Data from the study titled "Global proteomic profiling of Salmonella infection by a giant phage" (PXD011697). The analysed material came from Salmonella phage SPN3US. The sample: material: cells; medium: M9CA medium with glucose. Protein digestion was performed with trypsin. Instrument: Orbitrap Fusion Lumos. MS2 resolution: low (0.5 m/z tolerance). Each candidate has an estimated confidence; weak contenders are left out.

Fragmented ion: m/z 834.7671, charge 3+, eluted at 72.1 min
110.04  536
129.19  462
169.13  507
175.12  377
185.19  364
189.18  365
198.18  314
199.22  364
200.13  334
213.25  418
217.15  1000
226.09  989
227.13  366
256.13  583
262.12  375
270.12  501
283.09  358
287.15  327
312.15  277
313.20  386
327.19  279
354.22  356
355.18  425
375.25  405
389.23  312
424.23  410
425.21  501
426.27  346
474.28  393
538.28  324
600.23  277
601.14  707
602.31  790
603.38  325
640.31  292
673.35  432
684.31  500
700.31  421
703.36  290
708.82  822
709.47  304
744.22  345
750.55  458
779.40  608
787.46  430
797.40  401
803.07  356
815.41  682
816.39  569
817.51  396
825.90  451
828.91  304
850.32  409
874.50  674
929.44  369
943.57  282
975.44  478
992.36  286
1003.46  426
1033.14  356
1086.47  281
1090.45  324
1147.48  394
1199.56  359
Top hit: SAIPM(+15.99)GSVLTLPATGSESNAGAVISR - very strong, 99%
PTMs: oxidation on M5; Theoretical neutral mass: 2501.2796 Da; Precursor error: -0.0 ppm; Share of listed intensity explained: 28%; Bonds covered: 12 of 25; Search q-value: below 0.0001; Precursor neutral mass: 2501.279 Da; Stretches of unproven order: S1-L11, P12-T14, G21-A22
Fragment annotation: 175.12 y1 | 262.12 y2 | 375.25 y3 | 474.28 y4 | 602.31 y6 | 603.38 y6 13C | 673.35 y7 | 708.82 y15++ | 750.55 b16++ | 787.46 y8 | 815.41 b17++ | 828.91 prec-H2O+++ | 874.50 y9 | 1003.46 y10 | 1086.47 b11 | 1090.45 y11 | 1147.48 y12